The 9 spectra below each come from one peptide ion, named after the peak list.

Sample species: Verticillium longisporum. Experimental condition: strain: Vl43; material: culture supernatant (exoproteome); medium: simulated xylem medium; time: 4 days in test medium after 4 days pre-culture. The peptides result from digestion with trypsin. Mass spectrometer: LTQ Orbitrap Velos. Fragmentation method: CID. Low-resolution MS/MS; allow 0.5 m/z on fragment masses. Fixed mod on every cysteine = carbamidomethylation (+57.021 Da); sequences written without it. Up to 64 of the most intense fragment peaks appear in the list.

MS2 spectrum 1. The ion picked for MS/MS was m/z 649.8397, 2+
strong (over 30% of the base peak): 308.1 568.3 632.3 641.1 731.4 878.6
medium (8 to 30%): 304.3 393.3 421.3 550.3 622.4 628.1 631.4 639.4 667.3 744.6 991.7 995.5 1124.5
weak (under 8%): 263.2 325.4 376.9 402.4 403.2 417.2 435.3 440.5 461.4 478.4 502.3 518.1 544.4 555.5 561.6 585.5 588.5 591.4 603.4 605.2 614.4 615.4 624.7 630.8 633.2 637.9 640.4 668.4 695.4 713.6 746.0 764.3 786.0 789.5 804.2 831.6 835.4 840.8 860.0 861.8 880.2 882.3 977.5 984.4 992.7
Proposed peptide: SGYIFVNTIER
Chance of being right: 0.99
PTMs: none
Monoisotopic mass: 1297.6667 Da
Matched intensity: 70%
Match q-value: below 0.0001
Stretches of unproven order: S1-Y3, N7-T8
Interpreted peaks: 878.6 y7+, 632.3 y5+, 308.1 b3+, 731.4 y6+, 641.1 precursor-H2O++, 568.3 b5+, 991.7 y8+, 667.3 b6+, 639.4 a6+, 421.3 b4+, 1124.5 b10+, 393.3 a4+, 550.3 b5-H2O+, 995.5 b9+, 304.3 y2+, 417.2 y3+, 615.4 y5-NH3+, 614.4 y5-H2O+, 633.2 y5+ isotope, 977.5 b9-H2O+, 764.3 b7-NH3+, 992.7 y8+ isotope, 882.3 b8+, 668.4 b6+ isotope

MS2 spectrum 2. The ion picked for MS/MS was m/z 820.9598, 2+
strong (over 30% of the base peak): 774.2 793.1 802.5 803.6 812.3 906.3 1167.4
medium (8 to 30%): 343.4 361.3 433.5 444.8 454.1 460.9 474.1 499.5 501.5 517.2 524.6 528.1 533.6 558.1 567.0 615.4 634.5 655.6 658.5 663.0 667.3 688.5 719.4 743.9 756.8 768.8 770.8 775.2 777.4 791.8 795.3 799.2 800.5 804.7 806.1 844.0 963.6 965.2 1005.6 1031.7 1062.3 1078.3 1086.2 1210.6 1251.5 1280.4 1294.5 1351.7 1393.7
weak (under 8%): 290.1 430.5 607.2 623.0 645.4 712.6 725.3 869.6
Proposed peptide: (-17.03)-QEAAALDLTSLAILTK
Chance of being right: 0.90
PTMs: cyclisation to pyroglutamate on the N-terminus
Monoisotopic mass: 1639.9033 Da
Matched intensity: 13%
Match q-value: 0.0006
Stretches of unproven order: Q1-L6, D7-L8, T9-A12, L14-K16
Interpreted peaks: 1167.4 b12+, 1280.4 b13+, 567.0 b6+, 474.1 y4+, 965.2 b10-H2O+, 528.1 y5-NH3+, 795.3 b8+, 1078.3 b11-H2O+

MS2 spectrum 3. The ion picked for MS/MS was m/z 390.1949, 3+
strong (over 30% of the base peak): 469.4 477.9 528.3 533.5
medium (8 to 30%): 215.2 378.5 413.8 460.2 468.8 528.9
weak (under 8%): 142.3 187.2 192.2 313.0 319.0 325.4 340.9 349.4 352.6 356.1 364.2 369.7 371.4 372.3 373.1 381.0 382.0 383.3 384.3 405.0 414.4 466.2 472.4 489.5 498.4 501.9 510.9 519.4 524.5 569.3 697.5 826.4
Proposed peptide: ITQEQADHAR
Chance of being right: 0.99
PTMs: none
Monoisotopic mass: 1167.5632 Da
Matched intensity: 53%
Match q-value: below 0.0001
Stretches of unproven order: Q5-R10
Interpreted peaks: 477.9 y8++, 528.3 y9++, 468.8 y8-H2O++, 215.2 b2+, 413.8 y7++, 187.2 a2+, 519.4 y9-H2O++, 352.6 y9+++, 384.3 precursor-H2O+++, 319.0 y8+++, 349.4 y6++, 826.4 y7+

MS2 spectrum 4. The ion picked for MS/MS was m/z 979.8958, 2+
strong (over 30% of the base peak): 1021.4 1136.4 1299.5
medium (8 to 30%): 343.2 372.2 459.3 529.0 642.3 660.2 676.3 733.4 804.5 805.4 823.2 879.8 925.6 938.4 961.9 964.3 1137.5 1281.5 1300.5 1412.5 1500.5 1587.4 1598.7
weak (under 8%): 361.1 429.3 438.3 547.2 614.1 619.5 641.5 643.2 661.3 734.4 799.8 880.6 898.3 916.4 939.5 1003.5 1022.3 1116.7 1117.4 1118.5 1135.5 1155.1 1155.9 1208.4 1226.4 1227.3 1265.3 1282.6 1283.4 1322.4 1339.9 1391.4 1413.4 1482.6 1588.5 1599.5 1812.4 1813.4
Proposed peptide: EACWIYDGCAGGCSPQK
Chance of being right: 0.99
PTMs: only the fixed ones
Monoisotopic mass: 1957.7757 Da
Matched intensity: 81%
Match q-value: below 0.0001
Organism: Verticillium longisporum
Stretches of unproven order: E1-A2, G12-C13, P15-K17
Interpreted peaks: 1299.5 y12+, 1021.4 y10+, 1136.4 y11+, 733.4 y7+, 1412.5 y13+, 1300.5 y12+ isotope, 804.5 y8+, 660.2 b5+, 642.3 b5-H2O+, 1137.5 y11+ isotope, 938.4 b7+, 964.3 y9+, 879.8 y15++, 529.0 b4-H2O+, 676.3 y6+, 823.2 b6+, 459.3 y4+, 1500.5 b13+, 1598.7 y14+, 1281.5 y12-H2O+, 372.2 y3+, 799.8 y14++, 1226.4 b10+, 1283.4 b11+, 1208.4 b10-H2O+, 734.4 y7+ isotope, 1282.6 y12-H2O+ isotope, 1022.3 y10+ isotope, 1322.4 b12-H2O+, 1118.5 y11-H2O+, 1599.5 y14+ isotope, 1413.4 y13+ isotope, 939.5 b7+ isotope, 661.3 b5+ isotope, 361.1 b3+, 1227.3 b10+ isotope, 547.2 b4+, 1482.6 b13-H2O+, 1003.5 y10-H2O+

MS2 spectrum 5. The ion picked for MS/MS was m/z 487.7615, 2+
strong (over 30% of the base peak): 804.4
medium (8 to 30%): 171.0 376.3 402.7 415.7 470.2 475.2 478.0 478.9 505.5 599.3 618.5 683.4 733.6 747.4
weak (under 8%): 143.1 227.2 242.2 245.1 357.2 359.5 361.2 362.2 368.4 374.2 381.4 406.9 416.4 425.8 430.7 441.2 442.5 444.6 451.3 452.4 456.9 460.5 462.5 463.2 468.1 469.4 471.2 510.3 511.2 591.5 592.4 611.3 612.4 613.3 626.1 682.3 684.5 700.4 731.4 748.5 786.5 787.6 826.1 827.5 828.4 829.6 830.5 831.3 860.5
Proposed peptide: AVADIETQK
Chance of being right: 0.99
PTMs: none
Monoisotopic mass: 973.5080 Da
Matched intensity: 52%
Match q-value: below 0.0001
Stretches of unproven order: A1-V2, T7-Q8
Interpreted peaks: 804.4 y7+, 733.6 y6+, 470.2 b5+, 618.5 y5+, 505.5 y4+, 171.0 b2+, 599.3 b6+, 376.3 y3+, 402.7 y7++, 143.1 a2+, 357.2 b4+, 828.4 b8+, 682.3 b7-H2O+, 242.2 b3+, 471.2 b5+ isotope

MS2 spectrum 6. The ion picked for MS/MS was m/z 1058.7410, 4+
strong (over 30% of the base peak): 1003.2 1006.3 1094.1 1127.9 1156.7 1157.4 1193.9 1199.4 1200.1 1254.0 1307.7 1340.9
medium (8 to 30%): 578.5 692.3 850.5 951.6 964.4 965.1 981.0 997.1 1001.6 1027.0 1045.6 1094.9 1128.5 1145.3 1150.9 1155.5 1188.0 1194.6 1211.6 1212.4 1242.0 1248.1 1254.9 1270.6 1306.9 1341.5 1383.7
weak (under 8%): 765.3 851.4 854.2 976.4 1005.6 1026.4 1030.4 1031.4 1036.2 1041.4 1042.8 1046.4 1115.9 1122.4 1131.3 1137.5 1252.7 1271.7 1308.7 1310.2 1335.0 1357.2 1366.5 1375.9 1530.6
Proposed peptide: VLTCYQSTTTADCTAHPAVANMQDIVLDGFTGTTSGHYK
Chance of being right: 0.99
PTMs: only the fixed ones
Monoisotopic mass: 4230.9296 Da
Matched intensity: 42%
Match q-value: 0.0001
Organism: Verticillium longisporum
Stretches of unproven order: V1-L2, T3-C4, S7-T8, T9-A11, C13-H16, P17-I25, D28-F30, G32-T33, T34-K39
Interpreted peaks: 1254.0 y35+++, 1156.7 y33+++, 1127.9 y21++ or y32+++, 1199.4 y34+++, 1340.9 y37+++, 1003.2 y28+++, 1094.1 y31+++, 1341.5 b12+, 1155.5 y11+ or b10+, 850.5 y8+, 1211.6 y23++, 1383.7 y13+, 1270.6 y12+, 951.6 y9+, 578.5 y11++ or b10++, 692.3 y6+, 1375.9 b25++, 851.4 y8+ isotope, 1271.7 y12+ isotope, 765.3 b6+, 1310.2 b24-H2O++

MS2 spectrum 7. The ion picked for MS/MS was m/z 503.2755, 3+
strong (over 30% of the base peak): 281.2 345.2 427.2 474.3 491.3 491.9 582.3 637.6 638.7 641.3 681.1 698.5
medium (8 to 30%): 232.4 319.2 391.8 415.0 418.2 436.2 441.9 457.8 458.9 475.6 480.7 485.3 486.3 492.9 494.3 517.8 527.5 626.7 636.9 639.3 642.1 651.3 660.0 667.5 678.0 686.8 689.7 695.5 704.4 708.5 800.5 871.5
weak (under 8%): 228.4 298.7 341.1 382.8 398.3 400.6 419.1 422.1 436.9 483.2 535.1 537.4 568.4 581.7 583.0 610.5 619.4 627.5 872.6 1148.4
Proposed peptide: KLDLGVSSAYEIGR
Chance of being right: 0.99
PTMs: none
Monoisotopic mass: 1506.8042 Da
Matched intensity: 49%
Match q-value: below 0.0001
Stretches of unproven order: K1-G5
Interpreted peaks: 637.6 y5+, 491.3 y9++, 474.3 y4+, 427.2 b9-H2O++, 638.7 y5+ isotope, 345.2 y3+, 582.3 b11++, 319.2 y5++, 695.5 b7-H2O+, 436.2 b9++, 232.4 y2+, 871.5 b9+, 441.9 y8++, 639.3 b12++, 667.5 b13++, 517.8 b10++, 708.5 y6+, 391.8 b8-H2O++, 527.5 b5+, 800.5 b8+, 872.6 b9+ isotope, 400.6 b8++, 619.4 y5-H2O+, 398.3 y7++

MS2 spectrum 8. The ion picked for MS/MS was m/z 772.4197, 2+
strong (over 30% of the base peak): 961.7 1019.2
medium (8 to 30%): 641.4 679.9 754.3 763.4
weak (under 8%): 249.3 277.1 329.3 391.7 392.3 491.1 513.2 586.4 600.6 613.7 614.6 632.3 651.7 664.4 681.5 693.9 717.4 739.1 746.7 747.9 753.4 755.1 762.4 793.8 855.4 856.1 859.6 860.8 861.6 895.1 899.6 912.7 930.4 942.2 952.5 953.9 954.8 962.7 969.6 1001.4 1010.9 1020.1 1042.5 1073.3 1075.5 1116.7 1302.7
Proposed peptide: QISVDAANLGVTDLK
Chance of being right: 0.90
PTMs: none
Monoisotopic mass: 1542.8253 Da
Matched intensity: 6%
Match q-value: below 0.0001
Stretches of unproven order: Q1-A6, N8-K15
Interpreted peaks: 763.4 precursor-H2O++, 859.6 y8+, 930.4 y9+

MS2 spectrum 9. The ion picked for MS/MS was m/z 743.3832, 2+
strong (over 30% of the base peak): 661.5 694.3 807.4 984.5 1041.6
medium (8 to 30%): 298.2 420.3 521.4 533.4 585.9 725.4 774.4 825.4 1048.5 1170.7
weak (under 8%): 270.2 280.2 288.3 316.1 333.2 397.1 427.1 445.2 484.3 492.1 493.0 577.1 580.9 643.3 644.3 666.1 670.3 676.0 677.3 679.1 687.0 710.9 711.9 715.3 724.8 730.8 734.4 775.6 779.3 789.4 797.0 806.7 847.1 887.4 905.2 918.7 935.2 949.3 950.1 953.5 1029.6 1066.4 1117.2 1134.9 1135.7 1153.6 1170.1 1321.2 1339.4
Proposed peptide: EWEGPLIQISGEK
Chance of being right: 0.99
PTMs: none
Monoisotopic mass: 1484.7511 Da
Matched intensity: 79%
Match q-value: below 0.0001
Stretches of unproven order: E1-W2, P5-L6, G11-K13
Interpreted peaks: 661.5 y6+, 807.4 b7-H2O+, 1041.6 y10+, 694.3 b6-H2O+, 984.5 y9+, 774.4 y7+, 585.9 y11++, 420.3 y4+, 533.4 y5+, 1048.5 b9-H2O+, 1170.7 y11+, 298.2 b2-H2O+, 521.4 y10++, 825.4 b7+, 333.2 y3+, 493.0 y9++, 644.3 y6-NH3+, 427.1 b3-H2O+, 445.2 b3+, 643.3 y6-H2O+, 1135.7 b10-H2O+, 484.3 b4-H2O+, 953.5 b8+, 775.6 y7+ isotope